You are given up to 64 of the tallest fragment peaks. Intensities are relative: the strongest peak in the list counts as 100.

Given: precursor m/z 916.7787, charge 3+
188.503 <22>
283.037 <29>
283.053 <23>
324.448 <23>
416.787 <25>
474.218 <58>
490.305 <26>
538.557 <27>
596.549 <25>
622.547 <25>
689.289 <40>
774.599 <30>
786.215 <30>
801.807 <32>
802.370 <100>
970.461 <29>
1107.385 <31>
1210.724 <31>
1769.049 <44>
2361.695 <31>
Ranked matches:
1) (pyro)-QREEYLPATQGLGMFVEVKDPDDK (60%)
Observed mass: 2747.314 Da
Matched peaks: y4 at 474.218 | b5 at 689.289 | b6 at 802.370 | b8 at 970.461

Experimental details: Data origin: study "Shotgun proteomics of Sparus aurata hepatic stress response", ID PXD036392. Sample origin: Sparus aurata. Proteolytic enzyme: trypsin. Note that the instrument was Q Exactive.